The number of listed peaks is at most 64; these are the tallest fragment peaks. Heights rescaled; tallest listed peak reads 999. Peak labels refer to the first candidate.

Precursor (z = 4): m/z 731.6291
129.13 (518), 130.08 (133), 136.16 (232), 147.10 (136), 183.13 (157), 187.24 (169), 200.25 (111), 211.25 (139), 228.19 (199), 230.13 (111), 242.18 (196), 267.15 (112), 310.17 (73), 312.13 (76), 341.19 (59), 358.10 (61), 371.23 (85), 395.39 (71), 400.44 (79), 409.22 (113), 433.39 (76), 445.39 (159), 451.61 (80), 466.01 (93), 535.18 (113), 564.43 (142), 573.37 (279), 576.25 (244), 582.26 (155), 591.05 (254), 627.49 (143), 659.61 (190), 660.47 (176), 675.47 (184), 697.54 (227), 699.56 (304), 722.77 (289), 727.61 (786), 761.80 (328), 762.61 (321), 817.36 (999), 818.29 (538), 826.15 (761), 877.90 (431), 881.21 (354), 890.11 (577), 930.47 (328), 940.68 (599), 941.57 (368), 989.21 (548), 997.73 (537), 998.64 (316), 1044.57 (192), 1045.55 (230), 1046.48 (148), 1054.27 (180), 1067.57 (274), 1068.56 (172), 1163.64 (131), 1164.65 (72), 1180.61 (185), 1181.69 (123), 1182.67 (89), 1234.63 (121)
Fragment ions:
129.13 y(1)-18
136.16 immonium Y
147.10 y(1)
242.18 b(2)
371.23 b(3)
409.22 b(7)^2
445.39 y(4)
466.01 b(8)^2
573.37 b(10)^2
576.25 y(5)
591.05 y(10)^2
627.49 y(16)^3
675.47 y(6)
761.80 y(13)^2
817.36 b(7)
818.29 b(7) 13C
826.15 y(14)^2
890.11 y(15)^2
930.47 b(8)
940.68 y(16)^2
997.73 y(17)^2
1044.57 b(9)
1054.27 y(18)^2
1067.57 y(9)
1068.56 y(9) 13C
1163.64 y(10)-17
1164.65 y(10)-17 13C
1180.61 y(10)
1181.69 y(10) 13C
Match: LKEEDMALNTQQDNILYQTVMGLKK
Chance of being right: 99%
Modified residues: none; Calculated mass: 2922.4831 Da; Precursor error: +1.4 ppm; Matched intensity: 55%; Source protein: Serine/threonine-protein kinase RIO1 (Riok1, Q922Q2); Residues: 449-473; Organism: Mus musculus; Stretches of unproven order: L1-K2, E4-A7, D13-I15, Y17-T19, G22-K24

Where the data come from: The sample was taken from Mus musculus. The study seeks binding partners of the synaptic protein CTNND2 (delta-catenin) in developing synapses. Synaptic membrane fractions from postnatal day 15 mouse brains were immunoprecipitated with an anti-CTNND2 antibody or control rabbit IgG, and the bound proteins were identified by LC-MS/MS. Recorded for this sample: strain: Swiss; material: brain synaptic membrane fraction; time: postnatal day 15. The peptides result from digestion with trypsin. Acquisition: HCD on Orbitrap Fusion. Expect fragment mass errors of up to 0.5 m/z.